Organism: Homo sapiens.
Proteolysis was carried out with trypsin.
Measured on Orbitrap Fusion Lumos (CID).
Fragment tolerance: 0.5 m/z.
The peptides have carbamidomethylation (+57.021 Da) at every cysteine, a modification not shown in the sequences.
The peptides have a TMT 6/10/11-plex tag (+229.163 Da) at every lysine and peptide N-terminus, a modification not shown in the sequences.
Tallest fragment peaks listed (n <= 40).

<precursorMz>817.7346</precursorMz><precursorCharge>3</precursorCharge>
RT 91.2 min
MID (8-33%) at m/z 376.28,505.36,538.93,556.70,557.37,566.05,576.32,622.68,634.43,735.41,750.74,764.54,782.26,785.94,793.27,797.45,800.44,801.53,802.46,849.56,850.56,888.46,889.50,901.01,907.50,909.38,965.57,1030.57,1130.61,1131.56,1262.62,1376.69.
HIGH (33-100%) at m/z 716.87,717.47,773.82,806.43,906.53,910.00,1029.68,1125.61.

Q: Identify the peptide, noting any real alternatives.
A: CGEPQDLTMNGLGNTEEK
Conf.: 0.99

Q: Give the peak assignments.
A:
y1: 376.28
y2: 505.36
y8++: 538.93
b8++: 566.05
b3: 576.32
y3: 634.43
b11++: 716.87
y4: 735.41
b12-H2O++: 764.54
b12++: 773.82
y5: 849.56
y6-H2O or a6: 888.46
y6-NH3: 889.50
y6: 906.53
y6 isotope: 907.50
b15++: 909.38
b17-H2O++ or b7: 1029.68
b8: 1130.61
b8 isotope: 1131.56

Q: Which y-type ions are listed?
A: y1, y2, y3, y4, y5, y6 and y8.

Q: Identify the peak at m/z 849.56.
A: m/z 849.56, ion y5, the last 5 residues (NTEEK), charge 1+.

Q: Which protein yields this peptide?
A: Zinc finger and BTB domain-containing protein 1 (ZBTB1, Q9Y2K1), residues 470 to 487.